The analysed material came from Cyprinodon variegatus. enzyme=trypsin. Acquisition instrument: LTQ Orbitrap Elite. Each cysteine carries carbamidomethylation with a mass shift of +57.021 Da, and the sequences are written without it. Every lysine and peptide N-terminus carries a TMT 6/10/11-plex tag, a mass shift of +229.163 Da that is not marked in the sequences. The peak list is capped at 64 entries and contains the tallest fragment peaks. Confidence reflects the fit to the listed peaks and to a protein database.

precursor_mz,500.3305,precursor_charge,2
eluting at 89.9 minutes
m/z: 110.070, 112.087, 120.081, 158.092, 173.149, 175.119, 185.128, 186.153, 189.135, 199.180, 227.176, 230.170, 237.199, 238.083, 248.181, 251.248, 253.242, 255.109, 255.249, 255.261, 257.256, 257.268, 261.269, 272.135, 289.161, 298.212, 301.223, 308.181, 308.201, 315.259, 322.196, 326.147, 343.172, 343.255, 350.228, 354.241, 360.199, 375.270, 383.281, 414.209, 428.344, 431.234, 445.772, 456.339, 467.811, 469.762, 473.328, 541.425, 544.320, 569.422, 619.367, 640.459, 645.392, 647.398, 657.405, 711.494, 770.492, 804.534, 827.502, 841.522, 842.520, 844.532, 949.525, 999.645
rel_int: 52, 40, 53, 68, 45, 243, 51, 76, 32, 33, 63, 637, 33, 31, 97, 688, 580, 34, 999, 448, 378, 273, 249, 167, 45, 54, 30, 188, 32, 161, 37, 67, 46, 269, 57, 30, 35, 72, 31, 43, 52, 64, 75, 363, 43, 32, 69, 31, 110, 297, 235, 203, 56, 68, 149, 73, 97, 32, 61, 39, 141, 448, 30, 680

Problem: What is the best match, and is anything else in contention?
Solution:
1. LILAANR 99%

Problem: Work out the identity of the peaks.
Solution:
| m/z | ion |
|---|---|
| 112.09 | R-NH3 immonium |
| 158.09 | y1-NH3+ |
| 175.12 | y1+ |
| 230.17 | tag ion |
| 272.14 | y2-NH3+ |
| 289.16 | y2+ |
| 298.21 | int ILA |
| 315.26 | a1+ |
| 343.17 | y3-NH3+ |
| 343.26 | b1+ |
| 360.20 | y3+ |
| 414.21 | y4-NH3+ |
| 428.34 | a2+ |
| 431.23 | y4+ |
| 456.34 | b2+ |
| 541.43 | a3+ |
| 544.32 | y5+ |
| 569.42 | b3+ |
| 640.46 | b4+ |
| 657.41 | y6+ |
| 711.49 | b5+ |
| 999.65 | parent+ |

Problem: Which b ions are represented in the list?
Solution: b1, b2, b3, b4 and b5.

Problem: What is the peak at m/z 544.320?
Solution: It is y5+ at m/z 544.320: the last 5 residues (LAANR), charge 1+.

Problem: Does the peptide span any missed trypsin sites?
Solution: None present.